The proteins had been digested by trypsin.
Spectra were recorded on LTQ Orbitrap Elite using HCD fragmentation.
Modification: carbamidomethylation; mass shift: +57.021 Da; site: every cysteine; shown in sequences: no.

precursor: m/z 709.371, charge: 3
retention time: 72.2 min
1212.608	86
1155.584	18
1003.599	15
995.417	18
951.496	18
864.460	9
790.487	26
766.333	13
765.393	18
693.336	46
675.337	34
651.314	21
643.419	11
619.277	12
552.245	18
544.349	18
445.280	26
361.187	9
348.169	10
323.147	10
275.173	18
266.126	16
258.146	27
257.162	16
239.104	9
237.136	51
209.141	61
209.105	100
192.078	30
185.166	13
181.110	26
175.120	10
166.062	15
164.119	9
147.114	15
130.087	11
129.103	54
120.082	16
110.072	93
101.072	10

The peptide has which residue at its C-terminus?
K (lysine).

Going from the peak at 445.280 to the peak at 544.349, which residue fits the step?
The distance between the peaks is 99.069, which fits the residue mass of valine (V), 99.068.

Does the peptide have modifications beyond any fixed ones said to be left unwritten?
No, there is none to report.

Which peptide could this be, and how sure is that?
  HVEDAVDNDKNVFVVGIQK (prob. 0.99)

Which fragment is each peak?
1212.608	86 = unknown
1155.584	18 = unknown
1003.599	15 = y9
995.417	18 = b9
951.496	18 = unknown
864.460	9 = unknown
790.487	26 = y7
766.333	13 = unknown
765.393	18 = unknown
693.336	46 = unknown
675.337	34 = unknown
651.314	21 = b6
643.419	11 = y6
619.277	12 = b11^2
552.245	18 = b5
544.349	18 = y5
445.280	26 = y4
361.187	9 = internal NVF
348.169	10 = b3-H2O
323.147	10 = unknown
275.173	18 = y2
266.126	16 = unknown
258.146	27 = y2-NH3
257.162	16 = y2-H2O
239.104	9 = unknown
237.136	51 = b2
209.141	61 = a2
209.105	100 = unknown
192.078	30 = unknown
185.166	13 = unknown
181.110	26 = unknown
175.120	10 = unknown
166.062	15 = unknown
164.119	9 = unknown
147.114	15 = y1
130.087	11 = y1-NH3
129.103	54 = y1-H2O
120.082	16 = imm(F)
110.072	93 = imm(H)
101.072	10 = imm(Q)